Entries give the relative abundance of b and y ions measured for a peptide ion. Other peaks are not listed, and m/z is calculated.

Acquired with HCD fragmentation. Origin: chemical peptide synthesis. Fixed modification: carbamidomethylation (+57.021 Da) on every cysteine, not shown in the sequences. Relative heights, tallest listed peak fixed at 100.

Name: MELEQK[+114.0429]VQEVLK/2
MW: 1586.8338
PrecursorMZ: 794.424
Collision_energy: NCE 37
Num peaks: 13
147.1128 33 y1
260.1969 27 y2
261.0904 100 b2
359.2653 14 y3
374.1744 18 b3
488.3079 17 y4
503.2170 8 b4
616.3665 24 y5
715.4349 39 y6
957.5728 19 y7
1085.6313 7 y8
1214.6740 15 y9
1327.7579 8 y10

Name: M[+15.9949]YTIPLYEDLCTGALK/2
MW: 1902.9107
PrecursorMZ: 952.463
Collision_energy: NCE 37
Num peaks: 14
147.1128 3 y1
260.1969 5 y2
311.1060 100 b2
331.2340 2 y3
388.2554 9 y4
412.1537 41 b3
489.3031 13 y5
649.3338 16 y6
762.4178 13 y7
877.4448 8 y8
1006.4874 6 y9
1169.5507 7 y10
1282.6348 2 y11
1379.6875 21 y12

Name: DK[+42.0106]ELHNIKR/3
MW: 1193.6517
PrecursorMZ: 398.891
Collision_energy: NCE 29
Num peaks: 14
175.1190 32 y1
265.6741 4 y4++
286.1397 14 b2
303.2139 17 y2
334.2036 69 y5++
390.7456 36 y6++
415.1823 4 b3
416.2980 17 y3
455.2669 43 y7++
530.3409 48 y4
540.3196 100 y8++
667.3998 21 y5
780.4839 10 y6
909.5265 3 y7

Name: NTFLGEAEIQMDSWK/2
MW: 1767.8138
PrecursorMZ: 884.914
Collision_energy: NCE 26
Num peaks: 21
147.1128 8 y1
216.0979 44 b2
333.1921 7 y2
363.1663 66 b3
420.2242 12 y3
476.2504 20 b4
533.2719 4 b5
535.2511 13 y4
662.3144 6 b6
666.2916 14 y5
733.3515 3 b7
794.3502 28 y6
862.3941 11 b8
907.4342 25 y7
975.4782 4 b9
1036.4768 30 y8
1107.5139 42 y9
1236.5565 15 y10
1293.5780 100 y11
1406.6620 31 y12
1553.7305 7 y13

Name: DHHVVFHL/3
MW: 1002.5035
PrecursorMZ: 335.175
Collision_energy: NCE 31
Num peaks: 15
132.1019 24 y1
195.5797 17 b3++
245.1139 2 b4++
253.0931 62 b2
269.1608 83 y2
294.6481 2 b5++
376.2161 4 y6++
390.1520 100 b3
416.2292 34 y3
444.7456 2 y7++
489.2205 36 b4
515.2977 19 y4
588.2889 24 b5
614.3661 3 y5
735.3573 7 b6

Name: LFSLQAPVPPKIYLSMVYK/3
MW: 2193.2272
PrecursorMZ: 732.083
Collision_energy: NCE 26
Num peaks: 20
147.1128 2 y1
261.1598 25 b2
310.1761 4 y2
348.1918 8 b3
461.2758 2 b4
589.3344 2 b5
627.3171 2 y5
660.3715 4 b6
669.8781 35 y11++
740.4011 2 y6
767.9387 20 y13++
803.4573 28 y14++
856.4927 4 b8
867.4866 27 y15++
903.4645 3 y7
924.0286 12 y16++
967.5446 100 y17++
1041.0789 12 y18++
1338.7490 4 y11
1534.8702 2 y13